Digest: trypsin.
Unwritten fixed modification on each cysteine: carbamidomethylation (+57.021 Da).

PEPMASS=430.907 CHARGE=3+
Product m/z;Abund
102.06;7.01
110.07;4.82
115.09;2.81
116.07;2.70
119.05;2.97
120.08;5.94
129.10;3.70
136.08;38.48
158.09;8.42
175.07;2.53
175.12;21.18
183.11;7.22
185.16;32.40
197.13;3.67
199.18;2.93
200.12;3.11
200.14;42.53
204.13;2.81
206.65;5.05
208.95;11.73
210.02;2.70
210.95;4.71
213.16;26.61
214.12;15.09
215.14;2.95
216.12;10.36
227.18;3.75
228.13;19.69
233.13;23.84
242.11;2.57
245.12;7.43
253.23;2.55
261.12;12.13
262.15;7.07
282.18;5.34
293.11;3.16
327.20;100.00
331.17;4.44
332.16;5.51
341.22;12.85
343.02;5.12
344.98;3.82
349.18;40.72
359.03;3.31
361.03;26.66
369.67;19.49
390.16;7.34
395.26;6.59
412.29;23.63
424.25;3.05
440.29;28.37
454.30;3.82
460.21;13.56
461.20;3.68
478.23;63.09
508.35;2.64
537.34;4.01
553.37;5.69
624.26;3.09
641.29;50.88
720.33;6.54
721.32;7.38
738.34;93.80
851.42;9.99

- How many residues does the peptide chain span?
  Residue count: 11.

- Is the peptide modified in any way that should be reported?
  No modifications to list.

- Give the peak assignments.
  175.12	y_1 +R
262.15	y_2 +S
349.18	y_3 +S
478.23	y_4 +E
641.29	y_5 +Y
738.34	y_6 +P
369.67	y_6++
851.42	y_7 +L
213.16	b_2 +LV
327.20	b_3 +N
440.29	b_4 +I
553.37	b_5 +L
158.09	y_1-NH3
245.12	y_2-NH3
331.17	y_3-H2O
332.16	y_3-NH3
460.21	y_4-H2O
624.26	y_5-NH3
720.33	y_6-H2O
721.32	y_6-NH3
185.16	a_2
412.29	a_4
175.07	int(SS)
199.18	int(IL-CO)
200.14	int(NI-CO)
214.12	int(VN)
227.18	int(IL)
228.13	int(NI)
233.13	int(PY-CO)
261.12	int(PY)
293.11	int(YE)
341.22	int(NIL)
390.16	int(PYE)
102.06	imm E
136.08	imm Y

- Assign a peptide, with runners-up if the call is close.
  #1 LVNILPYESSR: confident, 99%

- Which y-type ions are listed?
  y1, y2, y3, y4, y5, y6 and y7.